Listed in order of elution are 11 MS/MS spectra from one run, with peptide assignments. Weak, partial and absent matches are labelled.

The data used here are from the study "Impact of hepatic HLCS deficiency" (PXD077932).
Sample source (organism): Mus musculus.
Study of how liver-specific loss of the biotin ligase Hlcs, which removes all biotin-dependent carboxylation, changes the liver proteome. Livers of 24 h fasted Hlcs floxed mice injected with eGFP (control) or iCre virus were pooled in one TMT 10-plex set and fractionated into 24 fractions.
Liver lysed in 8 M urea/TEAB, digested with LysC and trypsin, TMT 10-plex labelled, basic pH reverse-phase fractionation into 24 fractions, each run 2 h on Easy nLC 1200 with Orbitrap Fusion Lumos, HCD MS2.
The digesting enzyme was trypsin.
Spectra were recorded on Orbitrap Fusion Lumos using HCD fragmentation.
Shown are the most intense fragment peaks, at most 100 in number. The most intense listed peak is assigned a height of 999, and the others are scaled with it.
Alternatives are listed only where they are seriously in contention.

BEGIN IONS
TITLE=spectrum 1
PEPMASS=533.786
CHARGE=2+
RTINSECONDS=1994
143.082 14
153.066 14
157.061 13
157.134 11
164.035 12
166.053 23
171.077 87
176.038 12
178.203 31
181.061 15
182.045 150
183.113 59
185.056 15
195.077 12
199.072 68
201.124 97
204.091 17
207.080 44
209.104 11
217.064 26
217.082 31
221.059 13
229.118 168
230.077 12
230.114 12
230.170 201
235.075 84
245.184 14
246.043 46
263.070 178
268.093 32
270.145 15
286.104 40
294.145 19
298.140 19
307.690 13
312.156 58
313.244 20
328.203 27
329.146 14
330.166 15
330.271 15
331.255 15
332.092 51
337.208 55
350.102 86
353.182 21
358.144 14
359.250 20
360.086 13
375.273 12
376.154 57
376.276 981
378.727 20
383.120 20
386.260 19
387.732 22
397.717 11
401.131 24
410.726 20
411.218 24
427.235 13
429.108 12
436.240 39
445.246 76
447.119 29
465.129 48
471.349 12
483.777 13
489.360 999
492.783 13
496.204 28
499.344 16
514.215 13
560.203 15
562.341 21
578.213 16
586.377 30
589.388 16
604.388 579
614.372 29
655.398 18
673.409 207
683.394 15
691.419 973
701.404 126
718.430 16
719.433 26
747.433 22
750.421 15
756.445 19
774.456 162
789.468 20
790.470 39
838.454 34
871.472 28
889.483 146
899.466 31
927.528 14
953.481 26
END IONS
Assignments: 201.12 a2 | 207.08 int M[Oxidation]S-28 | 217.06 int M[Oxidation]S-18 | 229.12 b2 | 230.17 tag ion | 235.08 int M[Oxidation]S | 263.07 int DM[Oxidation] | 312.16 b3-64 | 332.09 int DM[Oxidation]S-18 | 337.21 y4-18^2+ | 350.10 int DM[Oxidation]S | 358.14 b3-18 | 359.25 y1-17 | 376.15 b3 | 376.28 y1 | 410.73 y5-18^2+ | 411.22 y5-17^2+ | 465.13 int DM[Oxidation]SD | 471.35 y2-18 | 489.36 y2 | 514.22 b5-64 | 560.20 b5-18 | 578.21 b5 | 586.38 y3-18 | 604.39 y3 | 673.41 y4-18 | 691.42 y4 | 774.46 y5-64 | 838.45 y5 | 889.48 y6-64 | 953.48 y6
Top candidate: LDM[Oxidation]SDLK[TMT6plex]
Chance of being right: 99%

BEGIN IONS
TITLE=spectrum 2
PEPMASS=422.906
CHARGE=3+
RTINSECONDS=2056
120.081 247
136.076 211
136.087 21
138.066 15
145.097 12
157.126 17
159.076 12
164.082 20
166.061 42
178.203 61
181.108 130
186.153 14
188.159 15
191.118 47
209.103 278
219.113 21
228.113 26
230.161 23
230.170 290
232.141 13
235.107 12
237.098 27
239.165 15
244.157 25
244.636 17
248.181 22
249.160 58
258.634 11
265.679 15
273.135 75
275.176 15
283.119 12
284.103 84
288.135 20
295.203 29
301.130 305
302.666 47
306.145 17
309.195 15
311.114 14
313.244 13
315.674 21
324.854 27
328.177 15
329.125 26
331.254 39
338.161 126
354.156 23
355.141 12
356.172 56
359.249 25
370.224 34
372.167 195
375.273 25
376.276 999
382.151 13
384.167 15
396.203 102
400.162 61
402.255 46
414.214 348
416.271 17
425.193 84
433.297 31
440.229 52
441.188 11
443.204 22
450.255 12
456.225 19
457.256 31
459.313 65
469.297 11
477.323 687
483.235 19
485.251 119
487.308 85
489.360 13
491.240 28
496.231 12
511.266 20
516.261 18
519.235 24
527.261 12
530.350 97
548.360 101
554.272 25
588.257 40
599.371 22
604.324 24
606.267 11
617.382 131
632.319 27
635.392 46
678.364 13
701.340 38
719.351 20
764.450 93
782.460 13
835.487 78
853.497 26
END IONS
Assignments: 120.08 Imm-F | 136.08 Imm-Y | 159.08 int SA | 181.11 int HA-28 | 191.12 int AF-28 | 209.10 int HA | 219.11 int AF | 230.16 y2-18^2+ | 230.17 tag ion | 235.11 int FS | 239.17 y2^2+ | 249.16 a2 | 265.68 y3-18^2+ | 273.14 int YH-28 | 288.14 int AFS-18 | 301.13 int YH | 306.15 int AFS | 309.20 y4-18^2+ | 356.17 int HAF | 359.25 y1-17 | 372.17 int YHA | 376.28 y1 | 396.20 b3-18 | 414.21 b3 | 443.20 int HAFS | 457.26 a4 | 459.31 y2-18 | 477.32 y2 | 485.25 b4 | 519.24 int YHAF | 530.35 y3-18 | 548.36 y3 | 604.32 a5 | 617.38 y4-18 | 632.32 b5 | 635.39 y4 | 701.34 b6-18 | 719.35 b6 | 764.45 y5-18 | 782.46 y5 | 835.49 y6-18 | 853.50 y6
Top candidate: LYHAFSATK[TMT6plex]
Chance of being right: 99%
Organism: Mus musculus

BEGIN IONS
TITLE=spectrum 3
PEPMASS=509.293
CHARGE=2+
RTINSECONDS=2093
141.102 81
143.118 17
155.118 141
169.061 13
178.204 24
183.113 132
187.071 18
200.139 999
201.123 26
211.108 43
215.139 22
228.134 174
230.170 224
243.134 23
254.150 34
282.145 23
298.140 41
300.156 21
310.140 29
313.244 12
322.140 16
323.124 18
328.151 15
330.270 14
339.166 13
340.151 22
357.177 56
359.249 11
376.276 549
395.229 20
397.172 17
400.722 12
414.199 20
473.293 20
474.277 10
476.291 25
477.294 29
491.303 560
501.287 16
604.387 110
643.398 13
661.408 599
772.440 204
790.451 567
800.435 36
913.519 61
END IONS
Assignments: 169.06 int EG-18 | 187.07 int EG | 200.14 a2 | 211.11 b2-17 | 215.14 int IE-28 | 228.13 b2 | 230.17 tag ion | 243.13 int IE | 282.15 int IEG-18 | 300.16 int IEG | 339.17 b3-18 | 340.15 b3-17 | 357.18 b3 | 359.25 y1-17 | 376.28 y1 | 397.17 b4-17 | 414.20 b4 | 473.29 y2-18 | 474.28 y2-17 | 491.30 y2 | 604.39 y3 | 643.40 y4-18 | 661.41 y4 | 772.44 y5-18 | 790.45 y5
Top candidate: NIEGIDK[TMT6plex]
Chance of being right: 99%
Organism: Mus musculus

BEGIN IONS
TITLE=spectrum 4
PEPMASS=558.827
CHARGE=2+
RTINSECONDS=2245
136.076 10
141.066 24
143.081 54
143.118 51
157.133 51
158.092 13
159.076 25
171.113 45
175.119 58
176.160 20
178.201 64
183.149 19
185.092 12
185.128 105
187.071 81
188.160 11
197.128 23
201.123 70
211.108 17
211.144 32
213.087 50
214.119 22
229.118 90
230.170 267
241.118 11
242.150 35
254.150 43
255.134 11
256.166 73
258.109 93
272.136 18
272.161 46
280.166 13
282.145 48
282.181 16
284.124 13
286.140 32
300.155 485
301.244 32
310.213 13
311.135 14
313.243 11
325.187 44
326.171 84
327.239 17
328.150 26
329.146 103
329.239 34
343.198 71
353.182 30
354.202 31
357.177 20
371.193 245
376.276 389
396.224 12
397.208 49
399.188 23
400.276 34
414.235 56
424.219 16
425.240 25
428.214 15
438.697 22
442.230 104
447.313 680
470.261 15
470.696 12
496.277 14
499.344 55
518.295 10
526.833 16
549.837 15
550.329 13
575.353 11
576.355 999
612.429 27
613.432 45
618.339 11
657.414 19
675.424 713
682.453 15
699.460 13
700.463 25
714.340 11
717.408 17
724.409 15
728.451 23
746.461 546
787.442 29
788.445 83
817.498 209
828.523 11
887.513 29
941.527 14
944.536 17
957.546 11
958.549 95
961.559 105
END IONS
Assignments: 143.08 int AA | 143.12 int AV-28 | 157.13 int LA-28 | 159.08 a2 | 171.11 int AV | 185.13 int LA | 187.07 b2 | 201.12 int DL-28 | 229.12 int DL | 230.17 tag ion | 242.15 int AAV | 256.17 int LAA | 272.16 a3 | 282.15 b3-18 | 300.16 b3 | 343.20 a4 | 353.18 b4-18 | 371.19 b4 | 376.28 y1 | 414.24 a5 | 424.22 b5-18 | 442.23 b5 | 447.31 y2 | 576.36 y3 | 657.41 y4-18 | 675.42 y4 | 728.45 y5-18 | 746.46 y5 | 817.50 y6
Top candidate: ADLAAVEAK[TMT6plex]
Chance of being right: 99%
Organism: Mus musculus

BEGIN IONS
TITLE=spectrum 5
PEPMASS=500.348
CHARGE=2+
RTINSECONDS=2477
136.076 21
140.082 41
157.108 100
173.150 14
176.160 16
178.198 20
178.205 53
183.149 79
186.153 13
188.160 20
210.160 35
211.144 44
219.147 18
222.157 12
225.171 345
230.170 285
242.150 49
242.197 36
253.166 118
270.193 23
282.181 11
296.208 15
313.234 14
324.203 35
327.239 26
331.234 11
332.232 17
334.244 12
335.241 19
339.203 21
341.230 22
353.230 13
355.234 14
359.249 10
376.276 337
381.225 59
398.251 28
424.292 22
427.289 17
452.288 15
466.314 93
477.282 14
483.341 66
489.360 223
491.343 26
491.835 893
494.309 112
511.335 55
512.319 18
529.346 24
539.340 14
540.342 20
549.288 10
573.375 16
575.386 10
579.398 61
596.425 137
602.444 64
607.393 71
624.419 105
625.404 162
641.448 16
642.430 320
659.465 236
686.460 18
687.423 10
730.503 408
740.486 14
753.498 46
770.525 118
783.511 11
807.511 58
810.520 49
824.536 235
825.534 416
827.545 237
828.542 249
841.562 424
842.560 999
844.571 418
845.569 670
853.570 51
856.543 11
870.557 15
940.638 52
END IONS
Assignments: nothing assigned
Top candidate: no confident match

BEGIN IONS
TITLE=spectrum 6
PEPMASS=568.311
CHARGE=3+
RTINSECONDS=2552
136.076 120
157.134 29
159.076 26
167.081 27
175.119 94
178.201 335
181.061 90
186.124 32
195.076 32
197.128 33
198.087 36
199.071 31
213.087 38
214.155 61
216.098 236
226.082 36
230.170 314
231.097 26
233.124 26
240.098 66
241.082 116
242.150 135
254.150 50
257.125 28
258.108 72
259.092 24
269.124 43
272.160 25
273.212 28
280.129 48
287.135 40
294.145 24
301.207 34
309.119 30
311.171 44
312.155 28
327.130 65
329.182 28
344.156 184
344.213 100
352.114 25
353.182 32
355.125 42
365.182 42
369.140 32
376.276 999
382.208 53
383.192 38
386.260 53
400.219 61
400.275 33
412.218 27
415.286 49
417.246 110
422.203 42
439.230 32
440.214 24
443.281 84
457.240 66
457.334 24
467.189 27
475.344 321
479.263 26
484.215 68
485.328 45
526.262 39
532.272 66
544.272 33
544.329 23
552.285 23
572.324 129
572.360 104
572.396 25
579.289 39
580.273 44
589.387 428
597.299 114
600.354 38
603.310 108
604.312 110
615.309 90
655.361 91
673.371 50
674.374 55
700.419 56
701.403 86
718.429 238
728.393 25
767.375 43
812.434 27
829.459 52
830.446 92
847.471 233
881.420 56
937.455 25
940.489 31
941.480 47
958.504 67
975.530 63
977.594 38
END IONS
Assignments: 159.08 int SA | 198.09 b2-18 | 199.07 b2-17 | 214.16 int QL-28 | 216.10 b2 | 230.17 tag ion | 231.10 int EE-28 | 240.10 int QE-18 | 241.08 int EE-18 | 242.15 int QL | 254.15 int LSA-18 | 257.13 int QQ | 258.11 int QE | 259.09 int EE | 272.16 int LSA | 311.17 int QLS-18 | 327.13 b3-17 | 329.18 int QLS | 344.16 b3 | 376.28 y1 | 400.22 int QLSA | 439.23 b4-18 | 440.21 b4-17 | 457.24 b4 | 457.33 y2-18 | 475.34 y2 | 479.26 y6-18^2+ | 526.26 b5-18 | 544.27 b5 | 572.36 y3-17 | 589.39 y3 | 597.30 b6-18 | 615.31 b6 | 700.42 y4-18 | 701.40 y4-17 | 718.43 y4 | 728.39 b7 | 829.46 y5-18 | 830.45 y5-17 | 847.47 y5 | 958.50 y6-17 | 975.53 y6
Top candidate: SQQLSALQEENVK[TMT6plex]
Chance of being right: 99%
Organism: Mus musculus

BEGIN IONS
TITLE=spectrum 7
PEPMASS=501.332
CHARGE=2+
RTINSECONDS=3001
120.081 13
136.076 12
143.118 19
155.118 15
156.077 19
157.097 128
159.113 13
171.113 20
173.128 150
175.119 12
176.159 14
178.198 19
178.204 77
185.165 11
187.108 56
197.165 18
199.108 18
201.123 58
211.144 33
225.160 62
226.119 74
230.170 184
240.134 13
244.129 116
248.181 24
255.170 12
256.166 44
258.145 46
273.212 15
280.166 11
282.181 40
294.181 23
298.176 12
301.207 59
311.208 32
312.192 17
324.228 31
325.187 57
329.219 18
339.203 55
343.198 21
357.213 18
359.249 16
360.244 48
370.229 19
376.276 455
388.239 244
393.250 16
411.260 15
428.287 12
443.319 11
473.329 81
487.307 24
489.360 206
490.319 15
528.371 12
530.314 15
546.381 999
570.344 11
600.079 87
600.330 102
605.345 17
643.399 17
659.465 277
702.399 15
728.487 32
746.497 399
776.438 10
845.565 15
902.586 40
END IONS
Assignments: 143.12 int LG-28 | 157.10 b2 | 159.11 int VS-28 | 171.11 int LG | 173.13 int SL-28 | 187.11 int VS | 201.12 int SL | 226.12 int GVS-18 | 230.17 tag ion | 240.13 int SLG-18 | 244.13 int GVS | 256.17 b3 | 258.15 int SLG | 325.19 b4-18 | 343.20 b4 | 357.21 int GVSL | 359.25 y1-17 | 376.28 y1 | 489.36 y2 | 528.37 y3-18 | 546.38 y3 | 659.47 y4 | 728.49 y5-18 | 746.50 y5 | 845.57 y6 | 902.59 y7
Top candidate: VGVSLGLK[TMT6plex]
Chance of being right: 99%
Organism: Mus musculus

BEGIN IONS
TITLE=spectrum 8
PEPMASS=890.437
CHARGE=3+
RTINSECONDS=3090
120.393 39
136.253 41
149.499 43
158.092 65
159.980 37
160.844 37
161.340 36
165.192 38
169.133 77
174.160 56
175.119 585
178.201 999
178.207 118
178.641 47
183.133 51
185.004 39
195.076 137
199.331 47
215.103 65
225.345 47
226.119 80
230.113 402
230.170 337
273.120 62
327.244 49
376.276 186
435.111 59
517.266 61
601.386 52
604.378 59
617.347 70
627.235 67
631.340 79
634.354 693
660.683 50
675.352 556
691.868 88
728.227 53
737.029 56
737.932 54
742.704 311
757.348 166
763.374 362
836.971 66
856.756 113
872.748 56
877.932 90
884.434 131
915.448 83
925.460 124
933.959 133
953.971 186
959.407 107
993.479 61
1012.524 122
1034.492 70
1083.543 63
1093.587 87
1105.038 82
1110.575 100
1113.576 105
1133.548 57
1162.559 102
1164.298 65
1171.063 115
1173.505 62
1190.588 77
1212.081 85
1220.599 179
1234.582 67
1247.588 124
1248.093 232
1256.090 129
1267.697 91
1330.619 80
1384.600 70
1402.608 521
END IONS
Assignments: 158.09 y1-17 | 175.12 y1 | 215.10 int VD | 226.12 int PQ | 230.11 b2 | 230.17 tag ion | 273.12 y2-17 | 634.35 y8^2+ | 691.87 y9^2+ | 763.37 y6 | 856.76 y19^3+ | 877.93 y12^2+ | 884.43 parent-18^3+ | 915.45 b8 | 953.97 b14^2+ | 1012.52 y14^2+ | 1105.04 y16-17^2+ | 1162.56 y17-17^2+ | 1171.06 y17^2+ | 1190.59 b18^2+ | 1212.08 y18-17^2+ | 1220.60 y18^2+ | 1248.09 b19^2+ | 1267.70 y8 | 1384.60 b12-18 | 1402.61 b12
Top candidate: TQVDSDLRNEEDFK[TMT6plex]PQTFDR
Chance of being right: 90%
Organism: Mus musculus

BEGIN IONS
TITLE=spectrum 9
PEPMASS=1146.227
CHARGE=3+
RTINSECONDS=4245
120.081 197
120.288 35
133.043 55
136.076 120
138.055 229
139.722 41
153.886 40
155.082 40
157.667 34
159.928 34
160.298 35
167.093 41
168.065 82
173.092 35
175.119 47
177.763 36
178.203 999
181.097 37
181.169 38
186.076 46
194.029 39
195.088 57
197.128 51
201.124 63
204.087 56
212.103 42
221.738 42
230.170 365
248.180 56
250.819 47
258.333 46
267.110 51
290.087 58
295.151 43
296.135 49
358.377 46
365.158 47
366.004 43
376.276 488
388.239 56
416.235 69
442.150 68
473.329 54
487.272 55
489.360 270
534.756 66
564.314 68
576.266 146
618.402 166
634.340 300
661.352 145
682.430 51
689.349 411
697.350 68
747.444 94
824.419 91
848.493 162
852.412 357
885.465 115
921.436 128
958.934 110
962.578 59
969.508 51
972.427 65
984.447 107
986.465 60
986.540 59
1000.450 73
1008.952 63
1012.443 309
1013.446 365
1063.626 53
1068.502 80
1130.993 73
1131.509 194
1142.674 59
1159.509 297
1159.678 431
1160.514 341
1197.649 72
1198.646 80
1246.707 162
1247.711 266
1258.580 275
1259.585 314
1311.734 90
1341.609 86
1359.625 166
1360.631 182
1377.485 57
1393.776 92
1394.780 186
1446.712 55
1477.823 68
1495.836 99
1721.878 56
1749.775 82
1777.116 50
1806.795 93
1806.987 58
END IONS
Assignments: 120.08 Imm-F | 133.04 Imm-C(cam) | 136.08 Imm-Y | 230.17 tag ion | 296.14 int GHT | 376.28 y1 | 388.24 a2 | 416.24 b2 | 489.36 y2 | 576.27 b3 | 618.40 y3 | 661.35 a4 | 689.35 b4 | 747.44 y4 | 824.42 a5 | 848.49 y5 | 852.41 b5 | 984.45 a6 | 1012.44 b6 | 1013.45 b6 M+1 | 1131.51 a7 | 1159.51 b7 | 1159.68 y8 | 1160.51 b7 M+1 | 1246.71 y9 | 1247.71 y9 M+1 | 1258.58 b8 | 1259.59 b8 M+1 | 1341.61 b9-18 | 1359.63 b9 | 1360.63 b9 M+1 | 1393.78 y10 | 1394.78 y10 M+1
Top candidate: [TMT6plex]-GEC[Carbamidomethyl]LYC[Carbamidomethyl]FVTLC[Carbamidomethyl]DGHTFSPTLTEELK[TMT6plex] isolated at M+1
Chance of being right: 99%

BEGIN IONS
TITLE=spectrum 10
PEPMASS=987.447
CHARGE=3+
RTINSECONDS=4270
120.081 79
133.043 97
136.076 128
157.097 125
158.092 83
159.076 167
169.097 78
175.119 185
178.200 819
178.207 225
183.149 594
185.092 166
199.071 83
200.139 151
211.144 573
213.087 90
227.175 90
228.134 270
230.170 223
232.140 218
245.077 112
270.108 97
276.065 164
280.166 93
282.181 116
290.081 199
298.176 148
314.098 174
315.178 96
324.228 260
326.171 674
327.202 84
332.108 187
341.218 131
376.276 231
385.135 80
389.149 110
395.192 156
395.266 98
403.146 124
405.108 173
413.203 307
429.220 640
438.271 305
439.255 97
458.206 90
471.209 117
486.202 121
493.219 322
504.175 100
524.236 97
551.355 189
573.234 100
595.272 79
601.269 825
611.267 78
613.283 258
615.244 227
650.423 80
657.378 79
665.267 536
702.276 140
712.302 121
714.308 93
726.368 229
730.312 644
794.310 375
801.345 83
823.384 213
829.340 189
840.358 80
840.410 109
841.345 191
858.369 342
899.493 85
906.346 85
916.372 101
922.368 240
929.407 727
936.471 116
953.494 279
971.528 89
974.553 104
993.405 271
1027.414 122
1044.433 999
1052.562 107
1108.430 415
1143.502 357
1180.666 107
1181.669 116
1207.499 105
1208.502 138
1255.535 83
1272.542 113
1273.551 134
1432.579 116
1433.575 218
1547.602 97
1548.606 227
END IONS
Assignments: 133.04 Imm-C(cam) | 158.09 y1-17 | 159.08 b2 | 175.12 y1 | 232.14 y2 | 270.11 b3-18 | 280.17 int SPL-18 | 298.18 int SPL | 314.10 int SED-18 | 315.18 y3-64 | 324.23 int PLL | 326.17 int DPL | 327.20 int NLV | 332.11 int SED | 341.22 int LLN | 385.14 b4-18 | 389.15 y7-17^2+ | 403.15 b4 | 405.11 int DC[Carbamidomethyl]E | 413.20 int SPLD | 429.22 y4-64 | 438.27 int PLLN | 439.26 int DPLL | 486.20 int PLDC[Carbamidomethyl] | 493.22 y4 | 504.18 int DC[Carbamidomethyl]EV | 551.36 int PLLNL | 595.27 b6-18 | 601.27 y6-64 | 613.28 b6 | 615.24 int PLDC[Carbamidomethyl]E | 650.42 int PLLNLV | 665.27 y6 | 714.31 int PLDC[Carbamidomethyl]EV | 726.37 b7 | 730.31 y7-64 | 794.31 y7 | 823.38 b8-17 | 840.41 b8 | 858.37 y8-64 | 922.37 y8 | 929.41 y9-64 | 936.47 b9-17 | 953.49 b9 | 993.41 y9 | 1044.43 y10-64 | 1052.56 b10 | 1108.43 y10 | 1143.50 y11-64 | 1207.50 y11 | 1208.50 y11 M+1 | 1272.54 y12-64 | 1273.55 y12-64 M+1 | 1432.58 y13-64 | 1547.60 y14-64
Top candidate: ASEDPLLNLVSPLDC[Carbamidomethyl]EVDAQEGDNM[Oxidation]GR
Chance of being right: 99%
Organism: Mus musculus

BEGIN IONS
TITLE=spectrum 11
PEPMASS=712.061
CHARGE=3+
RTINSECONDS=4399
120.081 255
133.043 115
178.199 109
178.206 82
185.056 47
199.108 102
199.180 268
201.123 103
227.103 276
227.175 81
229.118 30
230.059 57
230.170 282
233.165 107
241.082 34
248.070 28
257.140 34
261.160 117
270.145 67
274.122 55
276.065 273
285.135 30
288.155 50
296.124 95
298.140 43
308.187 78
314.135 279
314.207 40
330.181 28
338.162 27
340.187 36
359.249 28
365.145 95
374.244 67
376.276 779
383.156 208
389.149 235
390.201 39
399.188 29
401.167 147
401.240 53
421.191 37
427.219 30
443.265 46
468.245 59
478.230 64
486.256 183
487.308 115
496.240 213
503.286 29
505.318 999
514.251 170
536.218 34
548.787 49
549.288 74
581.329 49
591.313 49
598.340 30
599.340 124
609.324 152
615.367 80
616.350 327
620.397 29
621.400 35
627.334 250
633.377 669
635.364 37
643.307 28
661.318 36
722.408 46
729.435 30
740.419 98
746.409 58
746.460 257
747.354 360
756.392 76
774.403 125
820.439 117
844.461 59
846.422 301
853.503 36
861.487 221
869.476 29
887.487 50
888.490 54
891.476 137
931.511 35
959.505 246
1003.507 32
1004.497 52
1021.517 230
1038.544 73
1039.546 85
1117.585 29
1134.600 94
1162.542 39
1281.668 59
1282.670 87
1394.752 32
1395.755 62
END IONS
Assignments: 120.08 Imm-F | 133.04 Imm-C(cam) | 199.11 int PE-28 | 199.18 a2 | 201.12 int SI | 227.10 int PE | 227.18 b2 | 229.12 int DL | 230.17 tag ion | 233.17 int LF-28 | 248.07 int C[Carbamidomethyl]D-28 | 261.16 int LF | 270.15 int SSI-18 | 274.12 int LC[Carbamidomethyl] | 276.07 int C[Carbamidomethyl]D | 288.16 int SSI | 296.12 int PES-18 | 308.19 y3-18^2+ | 314.14 int PES | 314.21 int SIL | 340.19 int LPE | 359.25 y1-17 | 374.24 int ILF | 376.28 y1 | 389.15 int LC[Carbamidomethyl]D | 401.17 int PESS | 401.24 int SSIL | 421.19 int FLC[Carbamidomethyl] | 427.22 int LPES | 487.31 y2-18 | 505.32 y2 | 514.25 int PESSI | 536.22 int FLC[Carbamidomethyl]D | 599.34 a6 | 609.32 b6-18 | 615.37 y3-18 | 616.35 y3-17 | 627.33 b6 | 633.38 y3 | 722.41 b7-18 | 729.44 y4-17 | 740.42 b7 | 746.46 y4 | 844.46 y5-17 | 853.50 b8 | 861.49 y5 | 1003.51 y6-18 | 1004.50 y6-17 | 1021.52 y6 | 1117.59 y7-17 | 1134.60 y7 | 1281.67 y8 | 1282.67 y8 M+1 | 1394.75 y9
Top candidate: ILPESSILFLC[Carbamidomethyl]DLQEK[TMT6plex]
Chance of being right: 99%
Organism: Mus musculus